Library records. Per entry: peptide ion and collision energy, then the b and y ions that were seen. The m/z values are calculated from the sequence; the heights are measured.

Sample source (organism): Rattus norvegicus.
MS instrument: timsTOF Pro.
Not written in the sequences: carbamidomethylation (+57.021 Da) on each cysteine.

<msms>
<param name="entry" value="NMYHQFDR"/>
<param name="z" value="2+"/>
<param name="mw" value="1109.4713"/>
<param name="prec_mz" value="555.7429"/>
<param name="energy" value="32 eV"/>
<mz_values>246.091 409.154 437.214 546.213 565.273 674.271 702.332 865.395 936.367 996.436</mz_values>
<intensity_values>24 37 24 22 79 4 100 84 28 22</intensity_values>
<ann>"b2" "b3" "y3" "b4" "y4" "b5" "y5" "y6" "b7" "y7"</ann>
</msms>

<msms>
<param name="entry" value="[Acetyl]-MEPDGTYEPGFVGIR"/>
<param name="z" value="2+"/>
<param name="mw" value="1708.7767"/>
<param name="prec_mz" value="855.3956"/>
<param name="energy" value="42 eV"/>
<mz_values>303.101 444.293 591.361 673.250 745.436 836.313 874.478 965.356 1037.542 1138.589 1310.638 1407.690</mz_values>
<intensity_values>100 58 77 62 88 46 79 22 22 58 10 23</intensity_values>
<ann>"b2" "y4" "y5" "b6" "y7" "b7" "y8" "b8" "y9" "y10" "y12" "y13"</ann>
</msms>

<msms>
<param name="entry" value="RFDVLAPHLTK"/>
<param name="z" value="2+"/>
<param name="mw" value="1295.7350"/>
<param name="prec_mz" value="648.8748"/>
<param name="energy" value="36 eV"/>
<mz_values>419.204 518.272 595.356 631.356 702.393 799.446 878.546 936.505 1049.589 1150.637</mz_values>
<intensity_values>100 40 72 48 72 46 10 23 32 37</intensity_values>
<ann>"b3" "b4" "y5" "b5" "b6" "b7" "y8" "b8" "b9" "b10"</ann>
</msms>

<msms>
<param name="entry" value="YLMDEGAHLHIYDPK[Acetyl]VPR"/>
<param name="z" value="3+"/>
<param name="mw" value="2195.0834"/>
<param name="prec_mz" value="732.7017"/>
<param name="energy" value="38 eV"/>
<mz_values>272.172 277.155 319.703 377.216 408.195 515.737 523.222 541.346 583.819 584.266 638.398 640.362 640.808 708.891 722.340 744.410 753.425 772.920 779.853 837.442 894.955 916.489 917.382 960.475 962.967 1017.017 1029.573 1030.466 1166.632 1167.525 1279.716 1280.609</mz_values>
<intensity_values>16 28 18 22 17 23 18 4 28 22 100 11 23 24 19 14 31 21 16 55 38 17 15 89 10 27 28 3 10 7 7 13</intensity_values>
<ann>"y2" "b2" "y5++" "y6++" "b3" "b9++" "b4" "y4" "y9++" "b10++" "y5" "y10++" "b11++" "y11++" "b12++" "y12++" "y6" "y13++" "b13++" "y14++" "y15++" "y7" "b8" "y16++" "b16++" "y17++" "y8" "b9" "y9" "b10" "y10" "b11"</ann>
</msms>

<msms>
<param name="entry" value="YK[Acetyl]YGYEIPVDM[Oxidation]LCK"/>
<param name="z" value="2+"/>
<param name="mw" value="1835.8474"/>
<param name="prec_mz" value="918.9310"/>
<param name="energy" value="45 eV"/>
<mz_values>307.143 334.176 420.228 497.239 554.261 567.263 682.290 717.324 781.358 846.367 878.411 959.451 991.495 1120.538 1155.572 1283.601 1340.622 1503.686</mz_values>
<intensity_values>39 100 15 35 53 34 26 49 17 20 71 33 25 30 6 17 17 22</intensity_values>
<ann>"y2" "b2" "y3" "b3" "b4" "y4" "y5" "b5" "y6" "b6" "y7" "b7" "y8" "y9" "b9" "y10" "y11" "y12"</ann>
</msms>

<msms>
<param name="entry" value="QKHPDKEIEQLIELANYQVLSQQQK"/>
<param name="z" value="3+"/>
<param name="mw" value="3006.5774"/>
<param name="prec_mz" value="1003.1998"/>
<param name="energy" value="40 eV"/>
<mz_values>394.220 403.230 531.289 618.321 618.323 673.857 730.399 731.405 794.920 851.462 886.981 958.532 976.521 1025.534 1089.563 1121.595 1139.097 1195.639 1235.638 1307.690 1346.706 1419.759 1548.802</mz_values>
<intensity_values>75 66 32 41 46 50 95 49 61 100 10 39 66 75 46 65 94 54 36 58 11 47 75</intensity_values>
<ann>"b3" "y3" "y4" "y5" "y10++" "b11++" "b12++" "y6" "b13++" "b14++" "b15++" "y8" "b8" "b17++" "b18++" "y9" "b19++" "b20++" "y10" "y22++" "b11" "y12" "y13"</ann>
</msms>

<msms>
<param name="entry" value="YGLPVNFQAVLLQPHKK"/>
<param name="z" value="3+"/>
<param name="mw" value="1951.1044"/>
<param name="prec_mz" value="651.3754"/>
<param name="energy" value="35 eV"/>
<mz_values>275.208 509.319 637.378 644.340 654.893 711.914 750.462 809.975 863.546 866.517 962.615 1033.652 1089.573</mz_values>
<intensity_values>66 74 72 48 84 82 18 74 100 90 39 54 66</intensity_values>
<ann>"y2" "y4" "y5" "b6" "y11++" "y12++" "y6" "y14++" "y7" "y15++" "y8" "y9" "b10"</ann>
</msms>

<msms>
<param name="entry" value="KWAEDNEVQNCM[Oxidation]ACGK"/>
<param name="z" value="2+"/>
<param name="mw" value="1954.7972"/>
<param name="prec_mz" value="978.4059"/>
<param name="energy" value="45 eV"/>
<mz_values>364.165 515.261 582.237 630.288 742.268 744.331 856.311 873.374 1100.501 1374.574</mz_values>
<intensity_values>67 53 100 57 55 55 77 89 43 52</intensity_values>
<ann>"y3" "b4" "y5" "b5" "y6" "b6" "y7" "b7" "b9" "b11"</ann>
</msms>

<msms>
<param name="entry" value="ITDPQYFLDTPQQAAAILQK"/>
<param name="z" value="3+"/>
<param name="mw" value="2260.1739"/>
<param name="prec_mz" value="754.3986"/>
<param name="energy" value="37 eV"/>
<mz_values>330.166 534.314 555.277 572.377 643.414 714.451 718.341 842.509 853.959 865.409 966.515 970.568 978.493 1067.621 1093.520 1168.668 1194.568</mz_values>
<intensity_values>35 54 51 100 76 28 71 32 44 29 40 46 32 26 26 29 55</intensity_values>
<ann>"b3" "y10++" "b5" "y5" "y6" "y7" "b6" "y8" "y15++" "b7" "y17++" "y9" "b8" "y10" "b9" "y11" "b10"</ann>
</msms>

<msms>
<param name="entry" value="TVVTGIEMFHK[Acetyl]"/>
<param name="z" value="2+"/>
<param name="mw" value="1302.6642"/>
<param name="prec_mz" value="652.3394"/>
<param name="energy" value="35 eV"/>
<mz_values>300.192 326.182 401.239 473.251 571.345 604.291 733.334 846.418 903.439 1004.487 1103.555</mz_values>
<intensity_values>78 96 65 100 53 56 80 26 78 47 99</intensity_values>
<ann>"b3" "y2" "b4" "y3" "b6" "y4" "y5" "y6" "y7" "y8" "y9"</ann>
</msms>

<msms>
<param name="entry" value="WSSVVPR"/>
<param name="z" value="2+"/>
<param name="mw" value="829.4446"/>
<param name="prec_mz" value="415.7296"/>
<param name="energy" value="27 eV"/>
<mz_values>272.172 371.240 470.309 557.341 644.373</mz_values>
<intensity_values>39 47 65 100 81</intensity_values>
<ann>"y2" "y3" "y4" "y5" "y6"</ann>
</msms>